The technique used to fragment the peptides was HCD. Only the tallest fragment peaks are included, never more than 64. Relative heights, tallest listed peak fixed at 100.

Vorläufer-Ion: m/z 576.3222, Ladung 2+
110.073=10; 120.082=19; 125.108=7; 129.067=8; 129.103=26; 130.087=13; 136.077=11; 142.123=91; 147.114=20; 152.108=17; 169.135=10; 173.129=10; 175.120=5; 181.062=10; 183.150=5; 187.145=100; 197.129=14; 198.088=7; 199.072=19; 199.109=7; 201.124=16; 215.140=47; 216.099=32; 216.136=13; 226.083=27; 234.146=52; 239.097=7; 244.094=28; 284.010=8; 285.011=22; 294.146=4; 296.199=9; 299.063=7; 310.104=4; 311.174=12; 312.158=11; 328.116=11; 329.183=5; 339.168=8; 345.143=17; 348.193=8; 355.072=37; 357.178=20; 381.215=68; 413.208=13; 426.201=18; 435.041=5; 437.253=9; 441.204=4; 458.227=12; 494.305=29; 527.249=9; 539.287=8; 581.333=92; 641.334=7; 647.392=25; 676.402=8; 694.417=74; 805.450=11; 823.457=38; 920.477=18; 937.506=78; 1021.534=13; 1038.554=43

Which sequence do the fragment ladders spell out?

Neutral precursor mass: 1150.630 Da, from m/z 576.3222 at charge 2+.

Reading the y ions from the C-terminus, with water plus a proton (19.018) as the start:
y1 147.114: +128.096 = K
y2 234.146: +87.032 = S
y3 381.215: +147.069 = F
y4 494.305: +113.090 = L/I
y5 581.333: +87.028 = S
y6 694.417: +113.084 = L/I
y7 823.457: +129.040 = E
y8 937.506: +114.049 = N
y9 1038.554: +101.048 = T
From the last y ion to the intact peptide (MH+): 113.08 = L/I

Starting from a proton (1.007), the b series reads from the N-terminus:
b2 215.140: +214.133 = a mass that would fit L/I + T
b3 329.183: +114.043 = N
b4 458.227: +129.044 = E

ITNELSLFSK is the matched peptide, and its calculated mass is 1150.623 Da. These steps cannot tell L from I.

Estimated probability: 0.99
Annotated peaks: 147.114 = y1, 234.146 = y2, 381.215 = y3, 494.305 = y4, 581.333 = y5, 694.417 = y6, 823.457 = y7, 937.506 = y8, 1038.554 = y9, 215.140 = b2, 329.183 = b3, 458.227 = b4, 129.103 = y1-H2O, 130.087 = y1-NH3, 216.136 = y2-H2O, 676.402 = y6-H2O, 805.450 = y7-H2O, 920.477 = y8-NH3, 1021.534 = y9-NH3, 197.129 = b2-H2O, 311.174 = b3-H2O, 312.158 = b3-NH3, 441.204 = b4-NH3, 187.145 = a2, 173.129 = int(LS-CO), 198.088 = int(TN-H2O), 201.124 = int(LS), 216.099 = int(TN), 226.083 = int(NE-H2O), 244.094 = int(NE), 339.168 = int(NEL-H2O), 345.143 = int(TNE), 348.193 = int(SLF), 357.178 = int(NEL), 120.082 = imm. F